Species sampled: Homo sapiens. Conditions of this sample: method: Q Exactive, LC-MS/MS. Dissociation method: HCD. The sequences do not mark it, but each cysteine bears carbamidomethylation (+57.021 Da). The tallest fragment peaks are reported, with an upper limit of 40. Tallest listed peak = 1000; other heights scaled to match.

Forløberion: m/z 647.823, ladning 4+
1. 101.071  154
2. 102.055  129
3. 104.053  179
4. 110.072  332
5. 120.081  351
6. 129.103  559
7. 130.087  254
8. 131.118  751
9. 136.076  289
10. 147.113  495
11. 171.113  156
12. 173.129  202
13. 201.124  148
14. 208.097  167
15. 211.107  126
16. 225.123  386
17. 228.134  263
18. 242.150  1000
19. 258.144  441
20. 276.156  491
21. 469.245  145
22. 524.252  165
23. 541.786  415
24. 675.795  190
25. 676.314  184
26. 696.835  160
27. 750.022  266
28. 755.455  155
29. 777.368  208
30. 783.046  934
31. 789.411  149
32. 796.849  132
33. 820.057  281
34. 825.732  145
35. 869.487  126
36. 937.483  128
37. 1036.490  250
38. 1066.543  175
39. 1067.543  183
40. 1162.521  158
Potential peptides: {"LQVTVRDAINQGMDEELERDEK": "99%"}
PTMs: none | Molecular formula: C106H178N32O41S | Protein: Pyruvate dehydrogenase E1 component subunit beta, mitochondrial (PDHB, P11177) | Residues: 31-52 | Precursor neutral mass: 2587.263 Da | Residues the ladder does not order: T4-I9, N10-Q11, G12-M13, L17-D20
Identified fragments:
  147.11 y1+
  276.16 y2+
  789.41 y6+
  524.25 y8++
  1162.52 y9+
  675.80 y11++
  796.85 y13++
  750.02 y19+++
  783.05 y20+++
  825.73 y21+++
  242.15 b2+
  129.10 y1-H2O+
  130.09 y1-NH3+
  258.14 y2-H2O+
  225.12 b2-NH3+
  173.13 internal VT-CO
  201.12 internal VT
  228.13 internal QV
  101.07 imm Q
  102.06 imm E
  104.05 imm M